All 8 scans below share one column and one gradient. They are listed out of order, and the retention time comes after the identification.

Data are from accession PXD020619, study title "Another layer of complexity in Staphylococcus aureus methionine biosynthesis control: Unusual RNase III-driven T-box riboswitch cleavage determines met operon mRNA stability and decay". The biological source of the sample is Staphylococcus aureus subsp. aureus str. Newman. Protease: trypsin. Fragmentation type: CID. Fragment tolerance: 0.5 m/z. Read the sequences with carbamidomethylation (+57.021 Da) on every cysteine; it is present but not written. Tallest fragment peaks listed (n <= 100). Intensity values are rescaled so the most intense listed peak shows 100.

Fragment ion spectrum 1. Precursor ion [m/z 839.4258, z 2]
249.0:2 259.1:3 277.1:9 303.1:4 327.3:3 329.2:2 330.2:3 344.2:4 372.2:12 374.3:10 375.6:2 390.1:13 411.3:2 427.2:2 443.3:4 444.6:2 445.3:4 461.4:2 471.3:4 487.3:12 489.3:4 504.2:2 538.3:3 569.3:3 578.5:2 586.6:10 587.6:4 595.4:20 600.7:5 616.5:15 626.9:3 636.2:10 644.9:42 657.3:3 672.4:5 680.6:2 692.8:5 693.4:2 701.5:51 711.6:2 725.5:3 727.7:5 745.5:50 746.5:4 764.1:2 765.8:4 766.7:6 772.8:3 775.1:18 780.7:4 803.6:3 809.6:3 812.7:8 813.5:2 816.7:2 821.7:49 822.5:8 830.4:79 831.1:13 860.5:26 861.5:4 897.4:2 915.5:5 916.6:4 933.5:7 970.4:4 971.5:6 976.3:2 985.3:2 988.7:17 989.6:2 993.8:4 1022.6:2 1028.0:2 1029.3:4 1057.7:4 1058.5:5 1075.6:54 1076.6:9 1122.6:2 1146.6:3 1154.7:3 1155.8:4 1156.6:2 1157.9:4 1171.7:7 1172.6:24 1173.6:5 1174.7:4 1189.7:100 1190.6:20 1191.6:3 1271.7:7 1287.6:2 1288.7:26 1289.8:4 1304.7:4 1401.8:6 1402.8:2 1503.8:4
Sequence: EFLVNSQDEEIAKR (confidence 99%)
Peaks accounted for: {"b2-H2O": 259.1, "b2": 277.1, "y2": 303.1, "b3-H2O": 372.2, "y3": 374.3, "b3": 390.1, "a4": 461.4, "b4-H2O": 471.3, "y4": 487.3, "b4": 489.3, "y9(2+)": 538.3, "y10-H2O(2+)": 586.6, "y10(2+)": 595.4, "y5": 616.5, "y11-H2O(2+)": 636.2, "y11(2+)": 644.9, "b6-H2O": 672.4, "y12(2+)": 701.5, "y6": 745.5, "y6+i": 746.5, "y13(2+)": 775.1, "prec-H2O(2+)": 830.4, "y7": 860.5, "y7+i": 861.5, "b8-H2O": 915.5, "b8": 933.5, "y8-NH3": 971.5, "y8": 988.7, "y8+i": 989.6, "y9-H2O": 1057.7, "y9-NH3": 1058.5, "y9": 1075.6, "y9+i": 1076.6, "y10-H2O": 1171.7, "y10-NH3": 1172.6, "y10": 1189.7, "y10+i": 1190.6, "y11-NH3": 1271.7, "b11-NH3": 1287.6, "y11": 1288.7, "y11+i": 1289.8, "b11": 1304.7, "y12": 1401.8, "y12+i": 1402.8, "b13": 1503.8}
Retention time: 67.9 min

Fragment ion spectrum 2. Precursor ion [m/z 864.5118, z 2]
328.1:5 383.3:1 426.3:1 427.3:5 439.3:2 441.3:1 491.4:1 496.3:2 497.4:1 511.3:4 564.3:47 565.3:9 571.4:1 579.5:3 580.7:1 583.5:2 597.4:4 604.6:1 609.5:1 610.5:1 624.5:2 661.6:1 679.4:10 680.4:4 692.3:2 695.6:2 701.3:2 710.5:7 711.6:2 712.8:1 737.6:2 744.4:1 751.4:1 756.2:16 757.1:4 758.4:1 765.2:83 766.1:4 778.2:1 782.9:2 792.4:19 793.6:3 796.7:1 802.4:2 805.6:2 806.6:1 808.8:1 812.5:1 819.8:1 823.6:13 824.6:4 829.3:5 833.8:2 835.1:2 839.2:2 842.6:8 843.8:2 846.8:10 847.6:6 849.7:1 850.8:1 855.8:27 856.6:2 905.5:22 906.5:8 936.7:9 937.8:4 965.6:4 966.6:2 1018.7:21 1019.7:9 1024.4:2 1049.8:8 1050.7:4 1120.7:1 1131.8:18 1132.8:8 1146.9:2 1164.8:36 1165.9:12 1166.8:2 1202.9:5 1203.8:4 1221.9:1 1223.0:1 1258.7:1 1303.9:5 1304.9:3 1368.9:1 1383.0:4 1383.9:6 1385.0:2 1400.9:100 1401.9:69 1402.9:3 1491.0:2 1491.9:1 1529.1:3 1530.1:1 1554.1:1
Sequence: AKKPTALIILDGFANR (confidence 99%)
Peaks accounted for: {"y5": 564.3, "y5+i": 565.3, "b6-H2O": 579.5, "b6-H2O+i": 580.7, "b6": 597.4, "y6": 679.4, "y6+i": 680.4, "b7": 710.5, "b7+i": 711.6, "y14-H2O(2+)": 756.2, "y14(2+)": 765.2, "y7": 792.4, "y7+i": 793.6, "b8": 823.6, "b8+i": 824.6, "y15(2+)": 829.3, "prec-H2O(2+)": 855.8, "y8": 905.5, "y8+i": 906.5, "b9": 936.7, "b9+i": 937.8, "y9": 1018.7, "y9+i": 1019.7, "b10": 1049.8, "b10+i": 1050.7, "y10": 1131.8, "y10+i": 1132.8, "b11-H2O": 1146.9, "b11": 1164.8, "b11+i": 1165.9, "y11": 1202.9, "y12": 1303.9, "y12+i": 1304.9, "y13-H2O": 1383.0, "y13-NH3": 1383.9, "y13-NH3+i": 1385.0, "y13": 1400.9, "y13+i": 1401.9, "y14": 1529.1, "y14+i": 1530.1}
Retention time: 90.3 min

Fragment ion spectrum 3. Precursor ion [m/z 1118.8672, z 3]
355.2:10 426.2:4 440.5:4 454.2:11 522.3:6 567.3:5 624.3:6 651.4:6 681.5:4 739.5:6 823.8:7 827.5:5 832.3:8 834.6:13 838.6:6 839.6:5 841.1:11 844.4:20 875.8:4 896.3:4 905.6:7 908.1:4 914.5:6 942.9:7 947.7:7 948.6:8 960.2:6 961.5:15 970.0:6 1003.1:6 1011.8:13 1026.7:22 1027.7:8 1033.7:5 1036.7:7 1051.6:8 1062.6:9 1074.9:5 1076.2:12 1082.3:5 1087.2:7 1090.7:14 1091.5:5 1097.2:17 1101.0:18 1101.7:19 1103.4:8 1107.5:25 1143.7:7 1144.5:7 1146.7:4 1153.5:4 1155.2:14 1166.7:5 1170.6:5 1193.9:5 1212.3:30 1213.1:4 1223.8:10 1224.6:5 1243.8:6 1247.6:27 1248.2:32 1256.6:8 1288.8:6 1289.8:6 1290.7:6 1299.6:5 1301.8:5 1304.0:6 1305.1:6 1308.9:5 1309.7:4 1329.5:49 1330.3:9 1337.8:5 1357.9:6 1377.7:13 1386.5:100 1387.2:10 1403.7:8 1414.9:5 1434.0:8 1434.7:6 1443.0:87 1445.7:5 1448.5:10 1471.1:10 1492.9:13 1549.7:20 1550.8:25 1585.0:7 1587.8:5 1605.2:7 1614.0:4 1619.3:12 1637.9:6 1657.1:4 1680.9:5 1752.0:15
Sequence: QENVLNYANEQLEEQNSKGDNVVDINSYK (confidence 99%)
Peaks accounted for: {"b3-NH3": 355.2, "b4-NH3": 454.2, "b5-NH3": 567.3, "y5": 624.3, "y6": 739.5, "y22(3+) or y15-H2O(2+)": 832.3, "y7": 838.6, "y15(2+)": 841.1, "b7-NH3": 844.4, "y16(2+)": 905.6, "b8-H2O": 914.5, "y17(2+)": 970.0, "y18(2+)": 1026.7, "y9": 1051.6, "y28(3+)": 1076.2, "y19(2+)": 1090.7, "y20(2+)": 1155.2, "y10": 1166.7, "y21(2+)": 1212.3, "y11": 1223.8, "y11+i": 1224.6, "y22(2+)": 1247.6, "y23(2+)": 1329.5, "y24(2+)": 1386.5, "y25(2+)": 1443.0, "b26-H2O(2+) or b26-NH3(2+)": 1471.1, "y27(2+)": 1549.7, "y28(2+)": 1614.0, "y15": 1680.9}
Retention time: 107.0 min

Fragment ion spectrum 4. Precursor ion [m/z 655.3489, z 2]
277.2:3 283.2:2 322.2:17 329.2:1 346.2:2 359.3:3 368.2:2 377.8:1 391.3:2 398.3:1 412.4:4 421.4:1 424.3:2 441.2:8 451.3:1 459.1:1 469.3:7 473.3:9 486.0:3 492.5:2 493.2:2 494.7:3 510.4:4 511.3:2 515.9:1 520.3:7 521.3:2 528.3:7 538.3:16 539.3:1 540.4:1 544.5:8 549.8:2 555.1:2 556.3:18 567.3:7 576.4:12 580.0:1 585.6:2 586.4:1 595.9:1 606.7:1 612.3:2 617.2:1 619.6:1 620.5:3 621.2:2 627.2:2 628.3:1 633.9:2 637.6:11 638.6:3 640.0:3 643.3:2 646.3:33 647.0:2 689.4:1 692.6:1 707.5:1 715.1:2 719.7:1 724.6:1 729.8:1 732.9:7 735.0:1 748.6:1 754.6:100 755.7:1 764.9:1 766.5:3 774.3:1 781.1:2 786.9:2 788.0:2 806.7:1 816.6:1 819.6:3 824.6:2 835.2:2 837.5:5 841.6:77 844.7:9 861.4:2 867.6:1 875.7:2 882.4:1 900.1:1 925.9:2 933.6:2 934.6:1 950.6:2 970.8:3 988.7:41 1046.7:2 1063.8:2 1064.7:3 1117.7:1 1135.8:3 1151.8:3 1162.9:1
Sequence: TGYFSPLANLAR (confidence 99%)
Peaks accounted for: {"b3": 322.2, "y3": 359.3, "a4": 441.2, "b4": 469.3, "y4": 473.3, "a5": 528.3, "b5-H2O": 538.3, "b5-H2O+i": 539.3, "y5": 544.5, "b5": 556.3, "y10(2+)": 576.4, "prec-H2O(2+)": 646.3, "y7": 754.6, "y7+i": 755.7, "b7": 766.5, "b8-H2O": 819.6, "b8": 837.5, "y8": 841.6, "y9": 988.7, "b10": 1064.7, "y10": 1151.8}
Retention time: 100.9 min

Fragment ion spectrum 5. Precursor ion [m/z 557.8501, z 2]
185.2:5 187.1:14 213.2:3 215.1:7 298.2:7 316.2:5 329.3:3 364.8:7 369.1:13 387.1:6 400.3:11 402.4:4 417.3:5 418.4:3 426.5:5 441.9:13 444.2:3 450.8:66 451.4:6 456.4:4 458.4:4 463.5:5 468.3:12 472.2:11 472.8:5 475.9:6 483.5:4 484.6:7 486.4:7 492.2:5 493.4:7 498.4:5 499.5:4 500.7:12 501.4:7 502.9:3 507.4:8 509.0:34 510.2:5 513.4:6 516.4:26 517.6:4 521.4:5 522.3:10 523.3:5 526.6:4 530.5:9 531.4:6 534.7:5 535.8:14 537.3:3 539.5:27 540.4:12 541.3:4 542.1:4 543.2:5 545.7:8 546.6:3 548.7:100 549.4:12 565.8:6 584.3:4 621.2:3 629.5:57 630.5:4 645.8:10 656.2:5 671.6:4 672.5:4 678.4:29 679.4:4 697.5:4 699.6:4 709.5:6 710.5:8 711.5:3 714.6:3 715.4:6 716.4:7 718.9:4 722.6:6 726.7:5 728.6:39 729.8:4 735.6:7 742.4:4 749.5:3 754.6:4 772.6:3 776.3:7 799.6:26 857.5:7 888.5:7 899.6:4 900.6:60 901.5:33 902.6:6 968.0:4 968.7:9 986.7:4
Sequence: TLTAVLNVRK (confidence 99%)
Peaks accounted for: {"a2": 187.1, "b3-H2O": 298.2, "b3": 316.2, "y7(2+)": 400.3, "y3": 402.4, "y8-H2O(2+)": 441.9, "y8(2+)": 450.8, "b5-H2O": 468.3, "b5": 486.4, "y4": 516.4, "prec-H2O(2+)": 548.7, "y5": 629.5, "y5+i": 630.5, "y6": 728.6, "y7": 799.6, "y8": 900.6, "y8+i": 901.5, "b9": 968.7}
Retention time: 52.8 min

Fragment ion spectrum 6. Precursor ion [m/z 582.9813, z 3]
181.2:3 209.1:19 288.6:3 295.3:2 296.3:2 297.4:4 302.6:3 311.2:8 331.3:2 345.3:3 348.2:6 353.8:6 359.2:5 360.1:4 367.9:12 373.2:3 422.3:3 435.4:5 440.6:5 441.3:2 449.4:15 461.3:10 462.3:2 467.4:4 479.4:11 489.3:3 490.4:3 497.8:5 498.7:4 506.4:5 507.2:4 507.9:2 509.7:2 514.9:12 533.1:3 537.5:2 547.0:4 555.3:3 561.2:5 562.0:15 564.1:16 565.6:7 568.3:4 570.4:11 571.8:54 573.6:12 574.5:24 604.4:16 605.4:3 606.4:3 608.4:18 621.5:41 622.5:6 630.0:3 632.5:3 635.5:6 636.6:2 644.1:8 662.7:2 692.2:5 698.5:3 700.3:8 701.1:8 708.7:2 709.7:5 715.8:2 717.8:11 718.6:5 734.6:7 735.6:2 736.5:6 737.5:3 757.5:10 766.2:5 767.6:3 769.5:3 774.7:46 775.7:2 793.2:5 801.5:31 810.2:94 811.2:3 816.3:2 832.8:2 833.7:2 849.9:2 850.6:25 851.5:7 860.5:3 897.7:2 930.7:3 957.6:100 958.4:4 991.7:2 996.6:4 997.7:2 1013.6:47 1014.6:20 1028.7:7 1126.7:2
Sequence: KALGNHIYNQFINSK (confidence 99%)
Peaks accounted for: {"y3": 348.2, "b7(2+)": 367.9, "b8(2+)": 449.4, "y4": 461.3, "y4+i": 462.3, "y9(2+)": 564.1, "b10(2+)": 570.4, "b6-NH3": 604.4, "b6-NH3+i": 605.4, "y5": 608.4, "b6": 621.5, "b6+i": 622.5, "y10(2+)": 632.5, "b12(2+)": 700.3, "y12(2+)": 717.8, "b7": 734.6, "b7+i": 735.6, "y6": 736.5, "y6+i": 737.5, "b13(2+)": 757.5, "y13(2+)": 774.7, "y14(2+)": 810.2, "y7": 850.6, "y7+i": 851.5, "b8": 897.7, "y8": 1013.6, "y8+i": 1014.6, "y9": 1126.7}
Retention time: 54.8 min

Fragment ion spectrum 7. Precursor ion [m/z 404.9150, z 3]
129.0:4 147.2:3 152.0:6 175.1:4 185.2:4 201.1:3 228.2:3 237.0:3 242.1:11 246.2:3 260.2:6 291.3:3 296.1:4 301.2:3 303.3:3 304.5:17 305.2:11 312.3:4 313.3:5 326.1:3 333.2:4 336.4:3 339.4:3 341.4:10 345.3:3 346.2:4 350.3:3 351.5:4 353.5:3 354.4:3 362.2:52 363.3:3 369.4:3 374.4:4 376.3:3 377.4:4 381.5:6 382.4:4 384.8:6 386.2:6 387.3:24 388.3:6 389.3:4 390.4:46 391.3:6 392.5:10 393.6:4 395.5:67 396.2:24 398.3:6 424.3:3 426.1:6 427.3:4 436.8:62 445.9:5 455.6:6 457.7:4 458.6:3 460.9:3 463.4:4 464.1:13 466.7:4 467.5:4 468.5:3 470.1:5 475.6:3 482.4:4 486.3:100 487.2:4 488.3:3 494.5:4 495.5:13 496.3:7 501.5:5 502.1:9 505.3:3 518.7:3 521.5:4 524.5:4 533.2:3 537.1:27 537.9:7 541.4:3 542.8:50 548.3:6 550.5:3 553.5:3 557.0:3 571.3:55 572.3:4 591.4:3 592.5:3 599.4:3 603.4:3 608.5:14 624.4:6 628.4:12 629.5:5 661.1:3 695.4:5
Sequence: AGLVVANDKVVK (confidence 99%)
Peaks accounted for: {"y1": 147.2, "b3": 242.1, "y2": 246.2, "b7-H2O(2+)": 304.5, "b4": 341.4, "y3": 345.3, "y7(2+)": 387.3, "y8(2+)": 436.8, "y9(2+)": 486.3, "y10(2+)": 542.8, "y11(2+)": 571.3}
Retention time: 43.9 min

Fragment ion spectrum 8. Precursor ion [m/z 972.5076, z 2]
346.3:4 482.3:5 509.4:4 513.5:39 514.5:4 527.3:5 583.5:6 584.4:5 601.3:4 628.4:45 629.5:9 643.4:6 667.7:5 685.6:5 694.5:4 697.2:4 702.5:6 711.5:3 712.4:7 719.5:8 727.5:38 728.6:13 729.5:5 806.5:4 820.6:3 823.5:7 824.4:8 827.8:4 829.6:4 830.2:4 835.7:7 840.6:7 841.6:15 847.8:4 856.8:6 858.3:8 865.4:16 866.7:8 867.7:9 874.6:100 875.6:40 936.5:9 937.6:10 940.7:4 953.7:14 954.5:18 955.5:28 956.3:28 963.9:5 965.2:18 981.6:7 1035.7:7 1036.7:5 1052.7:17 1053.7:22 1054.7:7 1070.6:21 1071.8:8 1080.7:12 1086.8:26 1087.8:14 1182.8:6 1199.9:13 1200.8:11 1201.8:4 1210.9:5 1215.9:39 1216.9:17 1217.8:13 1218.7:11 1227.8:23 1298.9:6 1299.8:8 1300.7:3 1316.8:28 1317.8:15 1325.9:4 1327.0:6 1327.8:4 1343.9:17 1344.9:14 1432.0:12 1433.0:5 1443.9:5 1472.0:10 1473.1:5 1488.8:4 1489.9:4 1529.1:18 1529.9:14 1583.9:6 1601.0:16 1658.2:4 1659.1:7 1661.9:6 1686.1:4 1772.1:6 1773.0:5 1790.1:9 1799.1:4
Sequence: TNAEGQQEIVFVDGPVIK (confidence 99%)
Peaks accounted for: {"y5": 513.5, "y5+i": 514.5, "b6": 601.3, "y6": 628.4, "y6+i": 629.5, "b7-H2O": 711.5, "b7-NH3": 712.4, "y7": 727.5, "y7+i": 728.6, "b7": 729.5, "y15(2+)": 829.6, "b8-NH3": 841.6, "y16(2+)": 865.4, "y8": 874.6, "y8+i": 875.6, "b9-NH3": 954.5, "b10-H2O": 1052.7, "b10": 1070.6, "y10": 1086.8, "y10+i": 1087.8, "y11": 1215.9, "y11+i": 1216.9, "b12-NH3": 1299.8, "b12-NH3+i": 1300.7, "b12": 1316.8, "b12+i": 1317.8, "y12-H2O": 1325.9, "y12": 1343.9, "y12+i": 1344.9, "y13": 1472.0, "y13+i": 1473.1, "b14": 1488.8, "b14+i": 1489.9, "y14": 1529.1, "y14+i": 1529.9}
Retention time: 98.6 min